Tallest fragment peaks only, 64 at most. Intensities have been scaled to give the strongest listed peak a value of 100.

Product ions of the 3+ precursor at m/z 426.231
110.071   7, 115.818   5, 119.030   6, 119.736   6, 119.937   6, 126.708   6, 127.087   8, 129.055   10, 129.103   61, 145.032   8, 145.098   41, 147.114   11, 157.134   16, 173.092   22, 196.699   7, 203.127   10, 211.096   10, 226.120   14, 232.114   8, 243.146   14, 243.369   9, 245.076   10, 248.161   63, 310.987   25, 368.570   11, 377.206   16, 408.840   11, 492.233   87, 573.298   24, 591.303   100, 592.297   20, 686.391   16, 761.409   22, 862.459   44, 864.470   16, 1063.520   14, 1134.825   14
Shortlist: {"ATNKTGIVDETK": 0.99}
Share of listed intensity explained: 68%
Protein: Armadillo repeat-containing X-linked protein 4 (ARMCX4, Q5H9R4)
Residues: 224-235
Taxon: Homo sapiens
Fragment matches:
591.303: y(5)
492.233: y(4)
248.161: y(2)
129.103: y(1)-H2O
862.459: y(8)
145.098: a(2)
573.298: b(6)
761.409: y(7)
173.092: b(2)
377.206: y(3)
686.391: b(7)
243.146: internal-NK
147.114: y(1)
245.076: internal-DE

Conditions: Material from Homo sapiens was analysed. Fragmentation was carried out by HCD.